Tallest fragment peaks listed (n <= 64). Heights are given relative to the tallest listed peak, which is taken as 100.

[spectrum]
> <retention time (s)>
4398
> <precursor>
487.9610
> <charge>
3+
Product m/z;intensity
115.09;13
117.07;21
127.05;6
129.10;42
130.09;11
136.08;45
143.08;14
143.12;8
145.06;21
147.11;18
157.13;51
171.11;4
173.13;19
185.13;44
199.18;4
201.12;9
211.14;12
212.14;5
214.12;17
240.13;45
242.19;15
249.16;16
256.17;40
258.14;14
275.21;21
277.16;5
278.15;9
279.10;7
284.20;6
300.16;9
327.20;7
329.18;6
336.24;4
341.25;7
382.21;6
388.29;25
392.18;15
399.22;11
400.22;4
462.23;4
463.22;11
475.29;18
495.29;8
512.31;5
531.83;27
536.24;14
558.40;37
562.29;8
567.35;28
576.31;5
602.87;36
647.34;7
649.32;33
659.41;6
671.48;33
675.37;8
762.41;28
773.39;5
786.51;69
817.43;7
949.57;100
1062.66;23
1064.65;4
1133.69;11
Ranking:
#1 GSLAALYDLAVLKK	99%
Formula: C68H116N16O19; Monoisotopic mass: 1460.8603 Da; Precursor error: +0.6 ppm; Bonds covered: 11 of 13; Protein's organism: Homo sapiens; Order not fixed by the main ion series: G1-S2, A10-V11
Peak identities: {"949.57": "y8", "786.51": "y7", "157.13": "internal LA-CO", "240.13": "b3-H2O", "136.08": "imm. Y", "185.13": "internal LA", "129.10": "y1-H2O", "256.17": "internal LAA", "558.40": "y5", "602.87": "y11(2+)", "671.48": "y6", "567.35": "y10(2+)", "531.83": "y9(2+)", "388.29": "y3", "1062.66": "y9", "275.21": "y2", "145.06": "b2", "117.07": "a2", "173.13": "internal SL-CO", "147.11": "y1", "475.29": "y8(2+)", "249.16": "internal LY-CO", "242.19": "internal LK", "392.18": "internal LYD", "143.08": "internal AA", "258.14": "b3", "115.09": "internal AA-CO", "463.22": "internal ALYD", "399.22": "internal DLAV", "1133.69": "y10", "130.09": "y1-NH3", "201.12": "internal SL", "300.16": "internal DLA", "143.12": "internal AV-CO", "495.29": "b6-H2O", "279.10": "internal YD", "341.25": "internal VLK", "329.18": "b4", "382.21": "b5-H2O", "284.20": "internal LAV", "659.41": "y12(2+)", "127.05": "b2-H2O", "277.16": "internal LY", "773.39": "b8-H2O", "400.22": "b5", "171.11": "internal AV", "336.24": "y6(2+)"}

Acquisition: Biological source: Homo sapiens. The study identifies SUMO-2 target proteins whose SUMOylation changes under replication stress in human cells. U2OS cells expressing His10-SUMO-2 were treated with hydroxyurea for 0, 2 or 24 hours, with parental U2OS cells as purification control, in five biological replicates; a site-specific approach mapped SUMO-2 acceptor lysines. Sample conditions: strain: U2OS; treatment: untreated; time: 0 h; extract: His10-SUMO-2 conjugate purification (denaturing). Digestion of the proteins employed trypsin. Fragmentation method: HCD.